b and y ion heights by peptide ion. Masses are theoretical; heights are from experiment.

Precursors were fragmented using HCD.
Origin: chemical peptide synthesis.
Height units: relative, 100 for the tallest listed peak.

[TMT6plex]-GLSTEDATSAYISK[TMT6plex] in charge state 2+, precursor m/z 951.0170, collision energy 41
{287.192, 68.0} b(1)
{376.276, 81.0} y(1)
{400.276, 53.0} b(2)
{463.308, 62.0} y(2)
{487.308, 72.0} b(3)
{576.392, 20.0} y(3)
{588.355, 22.0} b(4)
{717.398, 27.0} b(5)
{739.455, 16.0} y(4)
{810.492, 7.0} y(5)
{832.425, 100.0} b(6)
{897.524, 7.0} y(6)
{903.462, 22.0} b(7)
{998.572, 4.0} y(7)
{1004.510, 16.0} b(8)
{1069.609, 7.0} y(8)
{1091.542, 17.0} b(9)
{1162.579, 12.0} b(10)
{1184.636, 2.0} y(9)
{1325.642, 7.0} b(11)

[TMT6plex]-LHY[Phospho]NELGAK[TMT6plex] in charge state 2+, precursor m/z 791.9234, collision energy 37
{343.254, 100.0} b(1)
{376.276, 86.0} y(1)
{447.313, 31.0} y(2)
{480.313, 57.0} b(2)
{504.334, 77.0} y(3)
{617.418, 50.0} y(4)
{620.800, 34.0} y(8)++
{723.343, 20.0} b(3)
{746.461, 23.0} y(5)
{837.386, 17.0} b(4)
{860.504, 40.0} y(6)
{966.428, 34.0} b(5)
{1079.512, 17.0} b(6)
{1103.534, 25.0} y(7)
{1136.534, 14.0} b(7)
{1207.571, 15.0} b(8)
{1240.593, 24.0} y(8)

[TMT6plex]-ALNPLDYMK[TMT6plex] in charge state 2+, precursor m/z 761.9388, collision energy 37
{301.207, 77.0} b(1)
{376.276, 43.0} y(1)
{414.291, 62.0} b(2)
{498.275, 3.0} y(6)++
{507.316, 27.0} y(2)
{528.334, 100.0} b(3)
{625.387, 9.0} b(4)
{670.380, 82.0} y(3)
{738.471, 12.0} b(5)
{785.406, 31.0} y(4)
{853.498, 67.0} b(6)
{898.491, 10.0} y(5)
{995.543, 80.0} y(6)
{1016.561, 15.0} b(7)
{1109.586, 24.0} y(7)
{1147.602, 8.0} b(8)
{1222.670, 16.0} y(8)